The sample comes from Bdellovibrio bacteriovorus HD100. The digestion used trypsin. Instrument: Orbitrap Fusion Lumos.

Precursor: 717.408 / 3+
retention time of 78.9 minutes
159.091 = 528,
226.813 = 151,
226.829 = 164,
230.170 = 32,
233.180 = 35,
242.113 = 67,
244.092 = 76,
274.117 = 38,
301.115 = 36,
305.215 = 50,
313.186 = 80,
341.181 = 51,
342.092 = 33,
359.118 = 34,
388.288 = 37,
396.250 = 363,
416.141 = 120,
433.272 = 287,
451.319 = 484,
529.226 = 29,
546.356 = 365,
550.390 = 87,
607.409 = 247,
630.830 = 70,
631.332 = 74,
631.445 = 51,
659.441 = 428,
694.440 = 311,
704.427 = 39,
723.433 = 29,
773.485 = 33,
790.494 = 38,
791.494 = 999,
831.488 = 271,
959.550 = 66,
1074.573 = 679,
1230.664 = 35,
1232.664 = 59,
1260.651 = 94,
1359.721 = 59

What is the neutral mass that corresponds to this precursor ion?
The m/z less the proton mass (1.00728), all multiplied by 3, is 2149.202 Da.

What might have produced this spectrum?
(+304.21)-QLLGDQDWVPSGVK(+304.21) (99%)

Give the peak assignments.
{"imm W": 159.091, "int. PSG": 242.113, "int. DQ": 244.092, "int. GDQ": 301.115, "tag ion": 305.215, "int. VPSG": 341.181, "int. DQD": 359.118, "y5++": 396.250, "int. GDQD": 416.141, "b1": 433.272, "y1": 451.319, "b2": 546.356, "y2": 550.390, "y3": 607.409, "a3": 631.445, "b3": 659.441, "y4": 694.440, "y5-H2O": 773.485, "y5": 791.494, "b5": 831.488, "b6": 959.550, "b7": 1074.573, "a8": 1232.664, "b8": 1260.651, "b9": 1359.721}

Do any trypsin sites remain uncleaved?
No missed sites.